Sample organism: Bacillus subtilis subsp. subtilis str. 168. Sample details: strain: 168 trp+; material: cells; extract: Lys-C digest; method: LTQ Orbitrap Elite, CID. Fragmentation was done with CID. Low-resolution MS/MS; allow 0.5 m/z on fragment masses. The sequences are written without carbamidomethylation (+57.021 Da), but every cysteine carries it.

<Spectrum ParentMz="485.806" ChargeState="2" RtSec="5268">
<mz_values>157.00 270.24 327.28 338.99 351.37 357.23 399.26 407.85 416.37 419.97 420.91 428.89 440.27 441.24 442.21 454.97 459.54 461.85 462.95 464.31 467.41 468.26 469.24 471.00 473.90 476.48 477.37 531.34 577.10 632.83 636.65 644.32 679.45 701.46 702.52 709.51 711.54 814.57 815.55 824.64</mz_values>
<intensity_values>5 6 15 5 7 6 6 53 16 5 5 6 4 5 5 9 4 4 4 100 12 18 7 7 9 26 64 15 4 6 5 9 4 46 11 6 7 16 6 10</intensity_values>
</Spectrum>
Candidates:
* (carb)-IIGIDRIK, 0.85
Calculated mass: 969.5971 Da | Matched intensity: 40% | Bonds covered: 7 of 7 | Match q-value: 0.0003 | Protein: Probable endonuclease 4 (nfo, P54476) | Residues whose order the peaks leave open: none
Labelled peaks: b2 = 270.24, b3 = 327.28, y6^2+ = 351.37, y7^2+ = 407.85, y3 = 416.37, b4 = 440.27, y4 = 531.34, y5 = 644.32, y6 = 701.46, y6 isotope = 702.52, b6 = 711.54, y7 = 814.57, y7 isotope = 815.55, b7 = 824.64